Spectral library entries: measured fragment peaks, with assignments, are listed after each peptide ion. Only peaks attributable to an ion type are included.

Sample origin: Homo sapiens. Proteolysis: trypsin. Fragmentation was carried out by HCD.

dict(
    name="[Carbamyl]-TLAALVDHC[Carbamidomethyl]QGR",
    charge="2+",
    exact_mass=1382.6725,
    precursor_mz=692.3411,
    mzs=np.array([185.128,232.140,240.134,256.165,258.144,329.181,355.230,360.198,369.246,386.661,400.218,436.195,492.737,513.302,519.247,520.228,528.255,563.773,620.315,657.287,683.331,755.282,772.313,854.350,871.380,967.432,984.465,1055.502,1126.538]),
    intensities=np.array([49,51,607,99,396,999,29,67,28,47,895,95,209,205,26,191,249,408,303,704,72,30,842,32,926,31,732,741,394]),
    ann=["internal-LA","y2","b2-H2O","internal-LAA","b2","b3","internal-AALV","y3","internal-LAAL","y6 2+","b4","y7 2+","y8 2+","b5","y9-H2O 2+","y4","y9 2+","y10 2+","y11 2+","y5","prec-H2O 2+","y6-NH3","y6","y7-NH3","y7","y8-NH3","y8","y9","y10"]
)
Confidence in the match: 99%

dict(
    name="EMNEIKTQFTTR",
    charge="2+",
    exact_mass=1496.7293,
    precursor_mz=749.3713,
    mzs=np.array([175.119,216.096,226.082,233.095,243.079,244.092,246.090,259.139,261.090,276.165,357.121,357.175,375.133,377.214,441.244,476.180,486.163,497.788,504.175,524.282,553.306,562.307,589.265,599.247,610.815,617.254,619.329,635.315,652.340,684.849,735.377,740.364,753.386,828.385,846.403,863.466,864.463,881.482,956.441,994.567,1123.605,1220.633,1237.654]),
    intensities=np.array([112,32,72,139,82,293,28,17,104,70,264,87,142,109,79,54,222,79,344,178,78,43,60,41,48,59,308,17,187,145,38,862,879,28,40,18,52,999,25,454,154,34,139]),
    ann=["y1","internal-NE-CO","internal-NE-H2O","a2","b2-H2O","internal-NE","internal-MN","y2-NH3","b2","y2","b3-H2O","internal-NEI","b3","y3","y7 2+","a4","b4-H2O","y8 2+","b4","y4","y9-H2O 2+","y9 2+","a5","b5-H2O","y10-NH3 2+","b5","y10 2+","y5-NH3","y5","y11 2+","y6-H2O","prec-H2O 2+","y6","b7-H2O","b7","y7-H2O","y7-NH3","y7","b8-H2O","y8","y9","y10-NH3","y10"]
)
Confidence in the match: 99%

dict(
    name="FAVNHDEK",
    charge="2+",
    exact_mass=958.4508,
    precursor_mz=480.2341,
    mzs=np.array([110.072,120.081,129.102,130.086,147.113,191.118,219.113,252.108,253.093,258.146,276.156,351.180,367.136,371.178,391.183,406.699,466.205,528.241,625.257,642.283,667.277,684.308,723.337,724.321,741.352,812.392]),
    intensities=np.array([73,999,215,106,196,350,274,60,75,116,132,19,107,67,28,88,59,89,19,153,19,56,16,29,223,194]),
    ann=["imm H","imm F","y1-H2O","y1-NH3","y1","a2","b2","internal-NH","internal-HD","y2-H2O","y2","internal-VNH","internal-NHD","y6 2+","y3","y7 2+","internal-VNHD","y4","y5-NH3","y5","b6-NH3","b6","y6-H2O","y6-NH3","y6","y7"]
)
Confidence in the match: 99%

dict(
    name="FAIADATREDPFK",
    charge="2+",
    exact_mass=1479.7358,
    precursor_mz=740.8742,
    mzs=np.array([120.081,129.103,130.086,147.113,157.134,185.128,191.117,217.134,219.113,245.129,294.180,332.197,391.233,631.820,667.336,963.479,1078.506,1079.509,1090.519,1149.545,1262.625,1334.625]),
    intensities=np.array([799,374,265,622,74,66,296,196,595,162,231,96,982,206,75,76,168,195,999,393,159,61]),
    ann=["imm F","y1-H2O","y1-NH3","y1","internal-AI-CO","internal-AI","a2","internal-PF-CO","b2","internal-PF","y2","b3","y3","y11 2+","y12 2+","y8","y9","y9 isotope","b10","y10","y11","b12"]
)
Confidence in the match: 99%

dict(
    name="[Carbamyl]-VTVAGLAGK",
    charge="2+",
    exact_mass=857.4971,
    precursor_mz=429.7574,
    mzs=np.array([115.087,129.102,130.087,143.082,143.118,147.113,171.113,173.129,183.113,186.124,201.124,204.134,216.134,226.119,228.134,242.150,244.129,275.171,308.195,313.186,325.187,329.182,341.217,343.197,388.256,445.278,516.314,615.382,698.415,716.430]),
    intensities=np.array([999,196,66,673,37,122,62,298,138,52,297,290,31,300,45,106,270,335,27,61,164,40,28,83,71,387,738,438,14,634]),
    ann=["a1","y1-H2O","y1-NH3","b1","internal-VA-CO","y1","internal-VA","internal-TV-CO","internal-TV-H2O","y2-H2O","internal-TV","y2","a2","b2-H2O","internal-VAG","internal-AGL","b2","y3","y7 2+","internal-AGLA","b3-H2O","internal-TVAG","internal-VAGL","b3","y4","y5","y6","y7","y8-H2O","y8"]
)
Confidence in the match: 99%